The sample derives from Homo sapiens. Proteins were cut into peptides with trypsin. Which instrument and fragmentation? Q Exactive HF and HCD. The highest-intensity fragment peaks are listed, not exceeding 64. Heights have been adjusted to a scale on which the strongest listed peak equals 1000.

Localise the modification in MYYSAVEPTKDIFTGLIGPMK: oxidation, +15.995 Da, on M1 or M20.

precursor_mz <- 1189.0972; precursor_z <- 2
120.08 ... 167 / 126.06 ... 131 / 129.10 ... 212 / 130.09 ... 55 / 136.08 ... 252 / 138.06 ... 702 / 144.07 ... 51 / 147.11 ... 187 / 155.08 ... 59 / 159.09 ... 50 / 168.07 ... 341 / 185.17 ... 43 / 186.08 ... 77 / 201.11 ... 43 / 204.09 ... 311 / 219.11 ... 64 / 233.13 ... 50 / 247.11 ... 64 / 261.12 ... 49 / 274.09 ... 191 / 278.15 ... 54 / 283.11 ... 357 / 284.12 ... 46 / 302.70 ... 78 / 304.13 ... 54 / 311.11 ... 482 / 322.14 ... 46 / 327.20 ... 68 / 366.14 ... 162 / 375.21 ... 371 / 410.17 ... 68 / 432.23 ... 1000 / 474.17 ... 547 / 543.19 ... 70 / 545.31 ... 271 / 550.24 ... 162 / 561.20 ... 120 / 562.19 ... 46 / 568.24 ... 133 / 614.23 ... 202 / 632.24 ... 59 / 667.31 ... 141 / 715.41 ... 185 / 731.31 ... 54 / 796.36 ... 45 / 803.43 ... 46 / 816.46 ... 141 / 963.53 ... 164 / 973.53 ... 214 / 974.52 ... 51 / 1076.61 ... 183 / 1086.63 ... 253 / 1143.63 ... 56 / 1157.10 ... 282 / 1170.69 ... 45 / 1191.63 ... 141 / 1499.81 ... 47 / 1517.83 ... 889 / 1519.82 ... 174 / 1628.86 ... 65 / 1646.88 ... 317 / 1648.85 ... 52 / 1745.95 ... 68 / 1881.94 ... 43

The site is M1, and the peptide is written M[Oxidation]YYSAVEPTKDIFTGLIGPMK. On the basis of y4 at 432.23, b3 at 474.17 and y14 at 1517.83, the site that fits is M1, not M20.

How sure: 0.99
Fragment annotation:
y1	147.11
y2	278.15
y3	375.21
y4	432.23
y5	545.31
y7	715.41
y8	816.46
y9	963.53
y14	1517.83
y15	1646.88
y16	1745.95
b2	311.11
b3	474.17
b4	561.20
b5	632.24
b6	731.31
y1-18	129.10
y1-17	130.09
y2-17	261.12
y15-18	1628.86
b2-64	247.11
b3-64	410.17
b4-18	543.19
b5-64	568.24
b5-18	614.23
b6-64	667.31
a2	283.11
prec-64^2	1157.10
internal-GP	155.08
internal-YSA-18	304.13
internal-YSA	322.14
internal-PTK	327.20
imm F	120.08
imm Y	136.08